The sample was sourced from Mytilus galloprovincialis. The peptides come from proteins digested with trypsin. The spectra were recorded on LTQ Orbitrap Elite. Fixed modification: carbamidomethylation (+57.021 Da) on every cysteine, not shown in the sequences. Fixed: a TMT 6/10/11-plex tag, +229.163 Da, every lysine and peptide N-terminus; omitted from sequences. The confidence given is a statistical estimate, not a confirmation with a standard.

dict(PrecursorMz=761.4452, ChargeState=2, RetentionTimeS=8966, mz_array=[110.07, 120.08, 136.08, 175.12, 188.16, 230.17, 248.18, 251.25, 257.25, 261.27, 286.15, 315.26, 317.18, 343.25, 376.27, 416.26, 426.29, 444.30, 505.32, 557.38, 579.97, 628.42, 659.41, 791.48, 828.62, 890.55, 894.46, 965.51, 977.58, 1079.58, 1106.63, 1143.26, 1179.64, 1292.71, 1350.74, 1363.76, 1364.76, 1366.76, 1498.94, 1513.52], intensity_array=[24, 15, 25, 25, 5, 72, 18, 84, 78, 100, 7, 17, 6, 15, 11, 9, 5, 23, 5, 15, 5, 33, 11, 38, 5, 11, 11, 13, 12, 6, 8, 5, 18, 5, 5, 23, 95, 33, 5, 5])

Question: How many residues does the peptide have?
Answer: It has 11 residues.

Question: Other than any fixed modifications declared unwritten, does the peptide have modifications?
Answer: Negative.

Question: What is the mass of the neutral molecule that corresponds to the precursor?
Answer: Computed: 1520.876 Da. Method: (m/z − 1.00728) × 2.

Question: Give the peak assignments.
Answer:
| m/z | ion |
|---|---|
| 175.12 | y1 |
| 416.26 | y3 |
| 894.46 | y7 |
| 965.51 | y8 |
| 1179.64 | y10 |
| 343.25 | b1 |
| 444.30 | b2 |
| 557.38 | b3 |
| 628.42 | b4 |
| 791.48 | b5 |
| 890.55 | b6 |
| 977.58 | b7 |
| 1106.63 | b8 |
| 286.15 | y2-NH3 |
| 426.29 | b2-H2O |
| 315.26 | a1 |
| 136.08 | Y immonium |
| 230.17 | tag ion |

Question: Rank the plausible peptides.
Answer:
- LTIAYVSELQR	99%

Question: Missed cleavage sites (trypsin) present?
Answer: None present.

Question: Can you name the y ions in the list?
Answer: y1, y3, y7, y8 and y10.